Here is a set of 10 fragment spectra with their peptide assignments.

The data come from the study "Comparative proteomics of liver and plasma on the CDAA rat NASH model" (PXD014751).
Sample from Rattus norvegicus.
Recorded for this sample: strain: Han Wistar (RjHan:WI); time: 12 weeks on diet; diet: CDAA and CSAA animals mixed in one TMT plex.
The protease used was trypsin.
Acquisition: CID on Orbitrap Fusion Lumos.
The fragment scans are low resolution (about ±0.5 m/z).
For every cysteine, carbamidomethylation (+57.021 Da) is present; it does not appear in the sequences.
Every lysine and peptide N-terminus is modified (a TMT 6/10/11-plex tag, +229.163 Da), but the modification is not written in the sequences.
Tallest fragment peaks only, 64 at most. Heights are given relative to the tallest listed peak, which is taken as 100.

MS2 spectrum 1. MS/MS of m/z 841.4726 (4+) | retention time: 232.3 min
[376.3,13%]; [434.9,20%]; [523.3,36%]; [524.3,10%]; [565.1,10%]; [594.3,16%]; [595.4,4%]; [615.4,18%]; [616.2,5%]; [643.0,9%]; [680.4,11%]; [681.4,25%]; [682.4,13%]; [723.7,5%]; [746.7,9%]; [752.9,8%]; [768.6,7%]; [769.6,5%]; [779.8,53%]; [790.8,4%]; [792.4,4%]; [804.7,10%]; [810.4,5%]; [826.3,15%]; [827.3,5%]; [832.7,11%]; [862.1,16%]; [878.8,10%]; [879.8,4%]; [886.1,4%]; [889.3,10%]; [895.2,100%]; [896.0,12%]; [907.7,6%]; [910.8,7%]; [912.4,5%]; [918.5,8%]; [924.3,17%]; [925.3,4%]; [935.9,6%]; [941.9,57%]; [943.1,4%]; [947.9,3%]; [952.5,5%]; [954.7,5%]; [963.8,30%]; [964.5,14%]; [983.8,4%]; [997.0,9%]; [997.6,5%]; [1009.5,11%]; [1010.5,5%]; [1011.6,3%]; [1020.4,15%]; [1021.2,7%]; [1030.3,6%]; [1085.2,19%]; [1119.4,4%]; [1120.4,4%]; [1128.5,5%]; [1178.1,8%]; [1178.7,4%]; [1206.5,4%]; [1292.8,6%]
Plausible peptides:
1) KPALPYTPGSDVAGIIESVGDGVSAFK [near certain, 99%]
Calculated monoisotopic mass: 3361.8742 Da
Intensity explained: 35%
Bonds covered: 13 of 26
Protein: Quinone oxidoreductase (Cryz, Q6AYT0)
Location: 62-88
Observed mass: 3361.861 Da
Marked peaks:
- y1, 376.3
- y2, 523.3
- y3, 594.3
- y4, 681.4
- y7, 952.5
- y8, 1009.5
- y14^2+, 804.7
- y16^2+, 889.3
- b4^2+, 434.9
- b6^2+, 565.1
- b7^2+, 615.4
- b13^2+, 878.8
- b15^2+, 963.8
- b16^2+, 1020.4
- b19^2+, 1178.1
- y2 M+1, 524.3
- y3 M+1, 595.4
- y4 M+1, 682.4
- y8 M+1, 1010.5

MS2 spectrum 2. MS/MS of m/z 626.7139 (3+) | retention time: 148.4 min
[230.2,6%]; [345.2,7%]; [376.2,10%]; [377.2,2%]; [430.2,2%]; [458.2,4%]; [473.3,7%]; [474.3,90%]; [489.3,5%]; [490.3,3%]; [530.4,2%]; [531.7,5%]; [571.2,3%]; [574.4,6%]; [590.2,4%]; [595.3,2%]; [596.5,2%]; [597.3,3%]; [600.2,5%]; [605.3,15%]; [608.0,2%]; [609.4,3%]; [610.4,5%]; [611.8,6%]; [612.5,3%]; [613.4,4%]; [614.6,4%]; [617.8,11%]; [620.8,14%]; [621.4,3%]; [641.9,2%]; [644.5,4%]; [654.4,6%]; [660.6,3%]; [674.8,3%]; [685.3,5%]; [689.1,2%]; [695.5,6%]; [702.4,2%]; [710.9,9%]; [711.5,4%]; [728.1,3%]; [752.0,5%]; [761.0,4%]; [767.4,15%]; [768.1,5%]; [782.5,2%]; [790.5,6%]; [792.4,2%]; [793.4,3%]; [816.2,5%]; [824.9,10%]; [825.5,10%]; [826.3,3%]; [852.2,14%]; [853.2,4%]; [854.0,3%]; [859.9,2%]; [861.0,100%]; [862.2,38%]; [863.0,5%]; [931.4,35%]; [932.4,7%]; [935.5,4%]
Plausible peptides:
1) DILNMDKTLK [near certain, 99%]
Calculated monoisotopic mass: 1877.1265 Da
Intensity explained: 38%
Bonds covered: 7 of 9
Protein: Carbamoyl-phosphate synthase [ammonia], mitochondrial (Cps1, P07756)
Location: 883-892
Observed mass: 1877.120 Da
Marked peaks:
- y1, 376.2
- y2, 489.3
- y7^2+, 654.4
- y8^2+, 710.9
- y9^2+, 767.4
- b1, 345.2
- b2, 458.2
- b3, 571.2
- b4, 685.3
- b6, 931.4
- a2, 430.2
- y8^3+ or y4^2+, 474.3
- precursor-18^3+, 620.8
- y1 M+1, 377.2
- b6 M+1, 932.4

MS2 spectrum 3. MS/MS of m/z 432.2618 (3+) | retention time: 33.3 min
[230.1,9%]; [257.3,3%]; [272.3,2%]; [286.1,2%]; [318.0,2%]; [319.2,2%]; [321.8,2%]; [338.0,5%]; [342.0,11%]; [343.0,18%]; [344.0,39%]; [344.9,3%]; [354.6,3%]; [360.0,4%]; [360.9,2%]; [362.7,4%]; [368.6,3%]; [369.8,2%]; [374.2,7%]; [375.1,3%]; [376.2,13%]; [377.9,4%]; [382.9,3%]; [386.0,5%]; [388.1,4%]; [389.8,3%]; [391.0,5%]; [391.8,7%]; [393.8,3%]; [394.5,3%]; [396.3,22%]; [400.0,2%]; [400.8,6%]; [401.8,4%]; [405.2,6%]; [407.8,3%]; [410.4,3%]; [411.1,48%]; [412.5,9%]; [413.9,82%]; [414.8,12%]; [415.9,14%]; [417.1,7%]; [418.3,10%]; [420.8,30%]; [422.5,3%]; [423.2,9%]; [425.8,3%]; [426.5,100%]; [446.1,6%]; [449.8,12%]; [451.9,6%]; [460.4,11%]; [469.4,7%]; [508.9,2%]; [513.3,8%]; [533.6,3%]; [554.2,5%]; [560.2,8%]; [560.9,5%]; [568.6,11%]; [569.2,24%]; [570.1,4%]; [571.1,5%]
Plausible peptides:
1) RGQPNHK [very likely, 90%]
Calculated monoisotopic mass: 1293.7671 Da
Intensity explained: 5%
Bonds covered: 2 of 6
Observed mass: 1293.764 Da
Marked peaks:
- y1, 376.2
- y2, 513.3
- b6^2+, 460.4

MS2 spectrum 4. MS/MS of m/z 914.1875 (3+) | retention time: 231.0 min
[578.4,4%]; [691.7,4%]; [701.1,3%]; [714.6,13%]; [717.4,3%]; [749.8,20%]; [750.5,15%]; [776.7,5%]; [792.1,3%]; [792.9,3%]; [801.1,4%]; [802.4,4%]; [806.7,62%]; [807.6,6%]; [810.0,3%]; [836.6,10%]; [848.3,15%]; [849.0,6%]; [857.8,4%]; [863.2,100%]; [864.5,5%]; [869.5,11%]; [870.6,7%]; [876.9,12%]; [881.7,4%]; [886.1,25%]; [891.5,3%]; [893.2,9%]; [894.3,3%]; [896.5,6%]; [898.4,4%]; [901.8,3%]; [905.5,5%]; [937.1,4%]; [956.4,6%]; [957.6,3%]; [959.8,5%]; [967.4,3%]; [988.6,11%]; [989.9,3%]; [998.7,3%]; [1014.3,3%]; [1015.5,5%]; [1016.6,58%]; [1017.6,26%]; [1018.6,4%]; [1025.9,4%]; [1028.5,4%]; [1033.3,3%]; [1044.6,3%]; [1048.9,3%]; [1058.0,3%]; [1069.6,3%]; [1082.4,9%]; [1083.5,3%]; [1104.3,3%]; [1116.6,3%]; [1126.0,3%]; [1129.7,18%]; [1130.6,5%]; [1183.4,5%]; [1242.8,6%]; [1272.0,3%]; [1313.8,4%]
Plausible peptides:
1) GLFHGAIMQSGVALLPDLISDK [very likely, 90%]
Calculated monoisotopic mass: 2739.5399 Da
Intensity explained: 54%
Bonds covered: 5 of 21
Observed mass: 2739.541 Da
Marked peaks:
- y3, 578.4
- y7, 1016.6
- y8, 1129.7
- y9, 1242.8
- y10, 1313.8
- b12^2+, 714.6
- b13^2+, 749.8
- b14^2+, 806.7
- b15^2+, 863.2
- b19^2+, 1082.4
- y7 M+1, 1017.6
- y8 M+1, 1130.6

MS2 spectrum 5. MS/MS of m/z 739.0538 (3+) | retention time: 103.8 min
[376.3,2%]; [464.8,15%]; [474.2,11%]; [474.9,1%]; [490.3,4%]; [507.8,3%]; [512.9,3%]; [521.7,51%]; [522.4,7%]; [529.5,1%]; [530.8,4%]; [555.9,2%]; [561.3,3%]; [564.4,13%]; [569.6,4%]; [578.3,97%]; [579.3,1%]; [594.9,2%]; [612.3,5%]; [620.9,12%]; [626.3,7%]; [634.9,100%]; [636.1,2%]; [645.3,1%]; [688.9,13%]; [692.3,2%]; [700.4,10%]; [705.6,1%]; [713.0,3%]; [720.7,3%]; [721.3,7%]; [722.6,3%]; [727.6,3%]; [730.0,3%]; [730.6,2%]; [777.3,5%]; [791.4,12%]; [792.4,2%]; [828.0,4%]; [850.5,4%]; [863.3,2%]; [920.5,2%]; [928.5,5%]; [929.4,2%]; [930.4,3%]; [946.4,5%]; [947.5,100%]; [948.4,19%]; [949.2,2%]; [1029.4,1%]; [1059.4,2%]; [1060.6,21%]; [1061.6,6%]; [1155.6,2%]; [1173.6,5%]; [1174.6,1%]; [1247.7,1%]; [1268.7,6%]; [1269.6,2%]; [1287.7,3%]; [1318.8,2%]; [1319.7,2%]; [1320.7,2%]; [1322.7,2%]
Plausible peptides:
1) SSSSNVHNILPECANK [near certain, 99%]
Calculated monoisotopic mass: 2214.1469 Da
Intensity explained: 78%
Bonds covered: 9 of 15
Protein: IQ motif containing GTPase activating protein 2 (Iqgap2, A0A8I6AM38)
Location: 563-578
Observed mass: 2214.140 Da
Marked peaks:
- y2, 490.3
- y3, 561.3
- y4, 721.3
- y5, 850.5
- y6, 947.5
- y7, 1060.6
- y7^2+, 530.8
- y8, 1173.6
- y9, 1287.7
- y10^2+, 713.0
- b6, 791.4
- b7, 928.5
- b7^2+, 464.8
- b8^2+, 521.7
- b9, 1155.6
- b10, 1268.7
- b10^2+, 634.9
- b13^2+, 828.0
- b8-18^2+, 512.9
- y6^2+ or b3-17, 474.2
- b4 or b9^2+, 578.3
- b6 M+1, 792.4
- b7 M+1, 929.4
- y6 M+1, 948.4
- y7 M+1, 1061.6
- y8 M+1, 1174.6
- b10 M+1, 1269.6

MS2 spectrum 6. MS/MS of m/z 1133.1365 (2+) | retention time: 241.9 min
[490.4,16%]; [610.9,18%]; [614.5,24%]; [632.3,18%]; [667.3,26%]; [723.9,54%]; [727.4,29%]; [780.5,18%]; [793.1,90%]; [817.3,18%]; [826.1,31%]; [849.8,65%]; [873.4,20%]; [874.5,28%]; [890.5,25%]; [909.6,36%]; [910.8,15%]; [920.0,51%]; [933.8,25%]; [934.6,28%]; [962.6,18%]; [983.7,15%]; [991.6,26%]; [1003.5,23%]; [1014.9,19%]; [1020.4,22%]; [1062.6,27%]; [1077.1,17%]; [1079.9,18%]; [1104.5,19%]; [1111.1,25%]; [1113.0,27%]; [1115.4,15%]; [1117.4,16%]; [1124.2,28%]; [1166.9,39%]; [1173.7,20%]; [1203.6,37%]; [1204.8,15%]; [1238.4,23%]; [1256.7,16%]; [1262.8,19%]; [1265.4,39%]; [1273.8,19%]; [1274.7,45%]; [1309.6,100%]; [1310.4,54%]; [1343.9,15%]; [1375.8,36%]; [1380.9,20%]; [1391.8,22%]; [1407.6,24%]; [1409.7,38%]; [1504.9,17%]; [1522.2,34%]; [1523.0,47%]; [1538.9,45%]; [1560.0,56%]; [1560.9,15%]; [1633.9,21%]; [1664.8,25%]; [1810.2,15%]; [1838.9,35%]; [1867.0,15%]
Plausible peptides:
1) LLGTIYTAAEEIEAAGGK [near certain, 99%]
Calculated monoisotopic mass: 2264.2670 Da
Intensity explained: 28%
Bonds covered: 10 of 17
Protein: Hydroxysteroid dehydrogenase-like protein 2 (Hsdl2, Q4V8F9)
Location: 50-67
Observed mass: 2264.258 Da
Marked peaks:
- y3, 490.4
- y5, 632.3
- y7, 874.5
- y8, 1003.5
- y10, 1203.6
- y11, 1274.7
- y12, 1375.8
- y13, 1538.9
- b4, 614.5
- b5, 727.4
- b6, 890.5
- b7, 991.6
- b8, 1062.6
- b10, 1262.8
- b11, 1391.8
- b12, 1504.9
- b13, 1633.9
- y11-18, 1256.7
- precursor-18^2+, 1124.2
- y10 M+1, 1204.8

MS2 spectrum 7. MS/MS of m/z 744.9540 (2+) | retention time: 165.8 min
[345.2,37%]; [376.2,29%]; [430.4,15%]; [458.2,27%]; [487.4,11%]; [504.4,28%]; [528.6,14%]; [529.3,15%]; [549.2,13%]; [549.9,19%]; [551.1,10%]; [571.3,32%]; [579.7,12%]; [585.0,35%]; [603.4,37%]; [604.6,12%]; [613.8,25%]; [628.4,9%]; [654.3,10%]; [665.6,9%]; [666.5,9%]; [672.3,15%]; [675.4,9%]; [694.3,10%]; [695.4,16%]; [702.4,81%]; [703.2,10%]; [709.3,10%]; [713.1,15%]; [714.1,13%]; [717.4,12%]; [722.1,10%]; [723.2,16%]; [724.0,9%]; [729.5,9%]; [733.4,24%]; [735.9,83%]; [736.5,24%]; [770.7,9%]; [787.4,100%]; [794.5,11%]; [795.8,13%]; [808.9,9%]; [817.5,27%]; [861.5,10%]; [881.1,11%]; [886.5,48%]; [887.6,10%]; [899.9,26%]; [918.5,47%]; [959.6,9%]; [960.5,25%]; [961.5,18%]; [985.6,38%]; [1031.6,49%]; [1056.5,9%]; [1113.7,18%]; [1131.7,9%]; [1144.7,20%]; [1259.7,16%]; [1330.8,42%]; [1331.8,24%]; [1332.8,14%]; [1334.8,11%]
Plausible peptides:
1) DILTDVVQK [near certain, 99%]
Calculated monoisotopic mass: 1487.8965 Da
Intensity explained: 54%
Bonds covered: 8 of 8
Protein: Aldehyde oxidase 1 (Aox1, Q9Z0U5)
Location: 316-324
Observed mass: 1487.893 Da
Marked peaks:
- y1, 376.2
- y2, 504.4
- y3, 603.4
- y4, 702.4
- y5, 817.5
- y6, 918.5
- y7, 1031.6
- y8, 1144.7
- b1, 345.2
- b2, 458.2
- b3, 571.3
- b4, 672.3
- b5, 787.4
- b6, 886.5
- b7, 985.6
- b8, 1113.7
- b4-18, 654.3
- a2, 430.4
- precursor-18^2+, 735.9
- b6 M+1, 887.6

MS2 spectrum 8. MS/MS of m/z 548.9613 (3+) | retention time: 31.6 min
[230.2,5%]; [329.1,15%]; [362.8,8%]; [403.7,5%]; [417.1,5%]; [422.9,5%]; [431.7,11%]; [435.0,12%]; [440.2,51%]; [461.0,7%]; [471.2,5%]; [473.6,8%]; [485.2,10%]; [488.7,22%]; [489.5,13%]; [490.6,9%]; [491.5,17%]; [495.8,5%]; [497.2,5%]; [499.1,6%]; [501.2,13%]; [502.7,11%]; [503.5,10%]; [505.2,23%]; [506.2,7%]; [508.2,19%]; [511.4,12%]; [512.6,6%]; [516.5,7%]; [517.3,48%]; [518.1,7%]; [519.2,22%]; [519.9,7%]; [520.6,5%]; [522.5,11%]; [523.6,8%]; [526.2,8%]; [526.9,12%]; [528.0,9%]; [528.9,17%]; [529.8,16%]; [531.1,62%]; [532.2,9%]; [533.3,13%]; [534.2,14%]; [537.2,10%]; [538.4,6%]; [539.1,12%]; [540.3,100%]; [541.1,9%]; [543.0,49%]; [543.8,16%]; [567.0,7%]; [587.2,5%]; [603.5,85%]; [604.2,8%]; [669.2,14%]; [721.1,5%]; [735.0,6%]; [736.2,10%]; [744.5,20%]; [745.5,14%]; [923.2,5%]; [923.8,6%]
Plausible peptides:
1) KHHDNDHQR [very likely, 95%]
Calculated monoisotopic mass: 1643.8646 Da
Intensity explained: 25%
Bonds covered: 5 of 8
Observed mass: 1643.862 Da
Marked peaks:
- y3, 440.2
- y5, 669.2
- b1, 587.2
- b2^2+, 362.8
- b4^2+, 488.7
- b6^2+, 603.5
- b8^2+, 736.2
- precursor-18^3+, 543.0

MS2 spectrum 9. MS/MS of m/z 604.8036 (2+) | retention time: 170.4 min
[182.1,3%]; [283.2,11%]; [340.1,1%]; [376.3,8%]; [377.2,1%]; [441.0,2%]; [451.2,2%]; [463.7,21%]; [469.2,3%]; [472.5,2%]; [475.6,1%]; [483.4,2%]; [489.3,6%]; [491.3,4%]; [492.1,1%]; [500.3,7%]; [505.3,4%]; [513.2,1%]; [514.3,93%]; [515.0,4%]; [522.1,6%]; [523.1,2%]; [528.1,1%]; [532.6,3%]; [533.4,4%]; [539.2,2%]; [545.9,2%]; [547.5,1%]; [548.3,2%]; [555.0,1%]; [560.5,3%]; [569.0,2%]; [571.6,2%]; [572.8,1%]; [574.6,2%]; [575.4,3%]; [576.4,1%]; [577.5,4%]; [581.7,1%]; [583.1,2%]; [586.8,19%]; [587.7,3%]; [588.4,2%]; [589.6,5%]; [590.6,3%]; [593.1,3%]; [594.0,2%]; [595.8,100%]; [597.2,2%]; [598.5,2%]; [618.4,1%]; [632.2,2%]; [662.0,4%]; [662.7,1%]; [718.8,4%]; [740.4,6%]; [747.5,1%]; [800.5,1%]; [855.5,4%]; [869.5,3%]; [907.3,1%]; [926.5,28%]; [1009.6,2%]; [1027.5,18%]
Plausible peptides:
1) YALYDATY [very likely, 95%]
Calculated monoisotopic mass: 1207.5964 Da
Intensity explained: 41%
Bonds covered: 5 of 7
Observed mass: 1207.593 Da
Marked peaks:
- y1, 182.1
- y2, 283.2
- y4, 469.2
- b3, 577.5
- b4, 740.4
- b5, 855.5
- b6, 926.5
- b7, 1027.5
- b7-18, 1009.6
- precursor-18^2+, 595.8

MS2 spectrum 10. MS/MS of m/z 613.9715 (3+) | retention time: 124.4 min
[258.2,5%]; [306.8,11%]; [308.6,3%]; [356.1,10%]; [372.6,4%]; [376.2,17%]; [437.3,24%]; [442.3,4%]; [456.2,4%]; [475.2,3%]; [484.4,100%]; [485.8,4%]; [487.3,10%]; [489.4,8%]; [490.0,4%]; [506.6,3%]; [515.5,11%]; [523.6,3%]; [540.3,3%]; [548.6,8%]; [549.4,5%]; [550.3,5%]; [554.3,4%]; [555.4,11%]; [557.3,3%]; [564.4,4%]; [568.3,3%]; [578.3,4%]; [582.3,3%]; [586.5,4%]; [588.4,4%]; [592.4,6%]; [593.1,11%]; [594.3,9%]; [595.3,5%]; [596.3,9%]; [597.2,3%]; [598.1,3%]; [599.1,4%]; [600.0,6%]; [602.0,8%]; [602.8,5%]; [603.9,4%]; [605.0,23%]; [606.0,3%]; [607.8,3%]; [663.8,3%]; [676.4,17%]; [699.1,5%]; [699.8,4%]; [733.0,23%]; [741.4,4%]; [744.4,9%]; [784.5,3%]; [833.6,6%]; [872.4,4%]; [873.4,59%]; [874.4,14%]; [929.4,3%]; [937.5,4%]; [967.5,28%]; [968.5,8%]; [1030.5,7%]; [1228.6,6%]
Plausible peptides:
1) SGLEQEPEEPPGWR [very likely, 90%]
Calculated monoisotopic mass: 1838.9002 Da
Intensity explained: 49%
Bonds covered: 8 of 13
Protein: Rho guanine nucleotide exchange factor 1 (Arhgef1, Q9Z1I6)
Location: 384-397
Observed mass: 1838.893 Da
Marked peaks:
- y4^2+, 258.2
- y5^2+, 306.8
- y6, 741.4
- y8, 967.5
- y8^2+, 484.4
- b3, 487.3
- b5, 744.4
- b6, 873.4
- b6^2+, 437.3
- b7^2+, 485.8
- b8^2+, 550.3
- b9, 1228.6
- b13^2+, 833.6
- b6 M+1, 874.4
- y8 M+1, 968.5